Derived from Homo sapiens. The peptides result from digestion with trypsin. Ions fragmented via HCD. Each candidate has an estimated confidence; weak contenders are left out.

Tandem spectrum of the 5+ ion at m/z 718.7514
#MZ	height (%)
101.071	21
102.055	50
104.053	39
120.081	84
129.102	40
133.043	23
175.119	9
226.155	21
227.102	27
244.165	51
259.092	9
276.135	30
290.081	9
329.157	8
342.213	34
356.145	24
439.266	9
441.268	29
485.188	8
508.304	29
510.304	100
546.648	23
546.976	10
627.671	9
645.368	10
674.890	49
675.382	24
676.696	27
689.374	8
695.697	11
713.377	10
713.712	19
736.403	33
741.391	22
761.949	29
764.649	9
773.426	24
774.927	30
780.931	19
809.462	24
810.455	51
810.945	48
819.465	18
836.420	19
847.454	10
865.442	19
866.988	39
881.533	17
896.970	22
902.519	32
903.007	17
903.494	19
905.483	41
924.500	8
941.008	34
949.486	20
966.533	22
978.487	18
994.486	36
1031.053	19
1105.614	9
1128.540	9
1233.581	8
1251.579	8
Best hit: KAAAPAPEEEMDEC(cam)EQALAAEPKAKDPFAHLPK (prob. 0.99)
Modifications: carbamidomethylation on C14; Monoisotopic mass: 3588.7229 Da; Taxon: Homo sapiens; Neutral mass: 3588.721 Da; Stretches of unproven order: K1-A4, P7-E8, M11-C14, A20-E21, P22-K25, P27-L31, P32-K33
Labelled peaks: 510.304 -> b6, 120.081 -> imm F, 244.165 -> y2, 810.455 -> y15(2+), 102.055 -> imm E, 674.890 -> y12(2+), 129.102 -> y1-18, 104.053 -> imm M, 866.988 -> y16(2+), 994.486 -> b10, 342.213 -> b4, 736.403 -> b8, 902.519 -> y17(2+), 774.927 -> y14(2+), 227.102 -> PE internal, 809.462 -> y7, 356.145 -> PEE internal, 133.043 -> imm C(cam), 966.533 -> y18(2+), 101.071 -> imm Q, 226.155 -> y2-18, 1031.053 -> y19(2+), 865.442 -> b9, 439.266 -> b5, 290.081 -> EC(cam) internal, 259.092 -> EE internal, 1105.614 -> y10-18, 485.188 -> PEEE internal, 924.500 -> y8